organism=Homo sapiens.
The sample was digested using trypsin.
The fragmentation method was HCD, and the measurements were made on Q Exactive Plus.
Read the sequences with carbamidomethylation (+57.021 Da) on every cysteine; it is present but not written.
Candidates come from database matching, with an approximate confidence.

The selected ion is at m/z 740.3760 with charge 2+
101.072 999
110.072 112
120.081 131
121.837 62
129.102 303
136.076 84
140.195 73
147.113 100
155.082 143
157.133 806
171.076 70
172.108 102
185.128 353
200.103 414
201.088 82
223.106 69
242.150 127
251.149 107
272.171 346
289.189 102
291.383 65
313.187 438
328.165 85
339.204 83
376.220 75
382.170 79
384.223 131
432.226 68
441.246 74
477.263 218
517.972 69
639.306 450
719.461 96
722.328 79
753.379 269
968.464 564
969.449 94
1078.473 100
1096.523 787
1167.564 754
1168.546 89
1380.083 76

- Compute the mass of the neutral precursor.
  Evaluating 2 × (m/z − 1.00728) gives 1478.737 Da.

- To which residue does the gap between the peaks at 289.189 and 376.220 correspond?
  The two peaks differ by 87.031; this matches serine (S), residue mass 87.032.

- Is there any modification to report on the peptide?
  No modification to report.

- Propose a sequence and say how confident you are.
  ALQAGASQFETSAAK
How sure: 0.99
Close rivals: none

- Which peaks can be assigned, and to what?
  Imm-Q (101.072), Imm-F (120.081), y1-H2O (129.102), y1 (147.113), a2 (157.133), int QA-CO (172.108), b2 (185.128), int QA (200.103), int LQ (242.150), y3 (289.189), b3 (313.187), y4 (376.220), b4 (384.223), b5 (441.246), y5 (477.263), y13-H2O²⁺ (639.306), y7 (753.379), y9 (968.464), y11 (1096.523), y12 (1167.564)

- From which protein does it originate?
  Vesicle-associated membrane protein 2 (VAMP2, P63027), residues 69 to 83 (not unique: other genes encoding it, 1).

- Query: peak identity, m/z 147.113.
  m/z 147.113 corresponds to y1, i.e. the last residue (K), charge 1+.

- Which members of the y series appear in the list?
  y1, y3, y4, y5, y7, y9, y11 and y12.

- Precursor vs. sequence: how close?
  Error in ppm: +0.6 (calculated m/z 740.3755).